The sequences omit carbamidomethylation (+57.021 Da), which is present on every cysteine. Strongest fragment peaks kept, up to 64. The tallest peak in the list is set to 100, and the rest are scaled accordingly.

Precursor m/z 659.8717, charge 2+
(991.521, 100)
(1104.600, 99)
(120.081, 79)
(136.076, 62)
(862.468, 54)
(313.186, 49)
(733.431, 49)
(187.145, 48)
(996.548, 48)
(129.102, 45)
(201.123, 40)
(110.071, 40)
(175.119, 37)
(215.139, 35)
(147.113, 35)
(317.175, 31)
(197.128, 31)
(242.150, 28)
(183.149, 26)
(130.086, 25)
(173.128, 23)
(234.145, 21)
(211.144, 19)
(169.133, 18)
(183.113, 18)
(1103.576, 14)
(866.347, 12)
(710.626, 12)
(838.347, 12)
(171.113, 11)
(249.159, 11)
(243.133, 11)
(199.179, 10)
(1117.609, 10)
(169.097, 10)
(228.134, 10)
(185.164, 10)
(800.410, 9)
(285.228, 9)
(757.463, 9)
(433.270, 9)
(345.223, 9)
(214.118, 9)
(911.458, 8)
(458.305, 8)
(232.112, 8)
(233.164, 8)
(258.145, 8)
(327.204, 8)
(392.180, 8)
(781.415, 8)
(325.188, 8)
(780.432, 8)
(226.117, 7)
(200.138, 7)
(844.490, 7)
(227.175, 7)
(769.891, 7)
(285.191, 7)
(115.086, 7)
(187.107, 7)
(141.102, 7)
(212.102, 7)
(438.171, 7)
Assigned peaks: {"175.119": "y1", "345.223": "y3", "458.305": "y4", "733.431": "y6", "862.468": "y7", "991.521": "y8", "1104.600": "y9", "215.139": "b2", "197.128": "b2-H2O", "187.145": "a2", "120.081": "Imm-F"}
Suggested sequence: LTLEEFQIGLR
Estimated confidence: very high
Mods: none
Error: -0.3 ppm
Explained intensity: 39%
Cleavages seen: 7 of 10
Species: Apis mellifera
Precursor neutral mass: 1317.729 Da
Cleavage: one end was not made by the enzyme
Residues whose order the peaks leave open: L1-T2, F6-Q7, G9-L10

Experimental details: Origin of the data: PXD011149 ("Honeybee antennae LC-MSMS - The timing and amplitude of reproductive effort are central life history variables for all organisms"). Sample organism: Apis mellifera. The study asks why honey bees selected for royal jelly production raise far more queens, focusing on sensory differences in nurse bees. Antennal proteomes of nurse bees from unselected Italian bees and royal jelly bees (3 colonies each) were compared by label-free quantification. The digesting enzyme was trypsin. Source instrument: Q Exactive.